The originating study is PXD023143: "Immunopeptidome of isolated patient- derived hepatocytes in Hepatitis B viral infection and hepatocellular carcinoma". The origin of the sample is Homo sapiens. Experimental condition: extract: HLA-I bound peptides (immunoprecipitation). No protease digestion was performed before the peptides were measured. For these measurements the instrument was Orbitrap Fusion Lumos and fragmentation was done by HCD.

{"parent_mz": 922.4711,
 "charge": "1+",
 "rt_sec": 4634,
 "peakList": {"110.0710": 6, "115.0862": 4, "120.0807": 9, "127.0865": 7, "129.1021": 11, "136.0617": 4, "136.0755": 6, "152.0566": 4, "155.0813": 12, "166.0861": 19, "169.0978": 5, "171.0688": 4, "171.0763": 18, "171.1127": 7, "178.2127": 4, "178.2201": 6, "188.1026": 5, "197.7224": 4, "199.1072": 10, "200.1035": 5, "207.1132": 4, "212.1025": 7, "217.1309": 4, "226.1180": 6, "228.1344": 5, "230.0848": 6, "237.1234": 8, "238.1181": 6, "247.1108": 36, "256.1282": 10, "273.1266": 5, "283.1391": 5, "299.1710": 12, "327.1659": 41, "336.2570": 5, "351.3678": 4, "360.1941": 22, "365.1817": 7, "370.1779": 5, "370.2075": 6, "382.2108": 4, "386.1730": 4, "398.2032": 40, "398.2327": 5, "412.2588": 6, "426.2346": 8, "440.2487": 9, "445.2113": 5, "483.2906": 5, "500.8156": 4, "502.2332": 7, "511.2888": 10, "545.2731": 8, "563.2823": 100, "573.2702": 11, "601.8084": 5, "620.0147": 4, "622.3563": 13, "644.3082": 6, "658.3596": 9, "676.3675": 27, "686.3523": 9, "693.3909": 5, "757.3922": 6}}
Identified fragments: immonium F at 120.0807; y1 at 166.0861; int GAA at 200.1035; y2 at 237.1234; int PTG-H2O at 238.1181; b2 at 247.1108; int PTG at 256.1282; int PTGA at 327.1659; b3 at 360.1941; y4 at 365.1817; int PTGAA at 398.2032; y6-H2O at 545.2731; y6 at 563.2823; b7-CH4SO at 622.3563; y7-H2O at 658.3596; y7 at 676.3675; b7 at 686.3523; b8-CH4SO at 693.3909; b8 at 757.3922
Ranked matches:
#1 VM[+15.9949]LPTGAAF (prob. 99%)
Mods: oxidation on M2
Backbone bonds with an ion: 5 of 8
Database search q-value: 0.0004
Protein match: CXXC-type zinc finger protein 5 (CXXC5, Q7LFL8)
Taxon: Homo sapiens
Order taken from the database: V1-M2, P4-T5, G6-A7